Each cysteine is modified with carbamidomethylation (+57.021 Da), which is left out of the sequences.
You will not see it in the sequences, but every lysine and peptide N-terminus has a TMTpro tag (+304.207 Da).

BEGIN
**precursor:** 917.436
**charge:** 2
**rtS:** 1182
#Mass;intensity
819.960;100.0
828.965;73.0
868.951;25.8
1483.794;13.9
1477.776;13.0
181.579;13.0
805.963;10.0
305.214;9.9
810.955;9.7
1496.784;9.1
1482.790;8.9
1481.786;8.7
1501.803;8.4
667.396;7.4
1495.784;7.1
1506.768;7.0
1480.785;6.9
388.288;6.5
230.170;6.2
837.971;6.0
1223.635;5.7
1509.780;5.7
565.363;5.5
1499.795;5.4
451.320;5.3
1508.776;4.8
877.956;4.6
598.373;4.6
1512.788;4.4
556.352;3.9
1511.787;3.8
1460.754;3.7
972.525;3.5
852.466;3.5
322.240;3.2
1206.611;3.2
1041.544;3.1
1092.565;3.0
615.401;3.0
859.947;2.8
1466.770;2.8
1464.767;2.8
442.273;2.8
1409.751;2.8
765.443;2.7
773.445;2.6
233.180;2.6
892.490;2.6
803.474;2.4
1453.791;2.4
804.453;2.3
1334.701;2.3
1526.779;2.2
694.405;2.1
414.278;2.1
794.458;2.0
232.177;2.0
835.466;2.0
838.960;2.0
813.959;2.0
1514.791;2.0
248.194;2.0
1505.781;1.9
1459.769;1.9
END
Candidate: HRS(+79.97)HS(+79.97)AEGGK (good)
Modified residues: phosphorylation on S3 and phosphorylation on S5 | Bond coverage: 6 of 9 | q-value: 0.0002 | Protein match: Cyclin-dependent kinase 11B (Cdk11b, P24788) | Residues: 111-120 | Neutral mass: 1832.857 Da | Order taken from the database: S3-S5
Matched peaks: 451.320 [y1], 565.363 [y3], 694.405 [y4], 765.443 [y5], 442.273 [b1], 598.373 [b2], 667.396 [b3-H3PO4], 804.453 [b4-H3PO4], 414.278 [a1], 305.214 [whole tag]

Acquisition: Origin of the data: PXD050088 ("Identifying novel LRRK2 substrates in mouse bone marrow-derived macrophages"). Species of origin: Mus musculus. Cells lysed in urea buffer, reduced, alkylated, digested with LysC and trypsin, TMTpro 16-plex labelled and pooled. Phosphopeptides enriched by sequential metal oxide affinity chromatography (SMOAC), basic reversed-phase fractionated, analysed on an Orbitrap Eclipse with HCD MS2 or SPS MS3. Protease used: trypsin. MS2 spectra: HCD, acquired on Orbitrap Eclipse.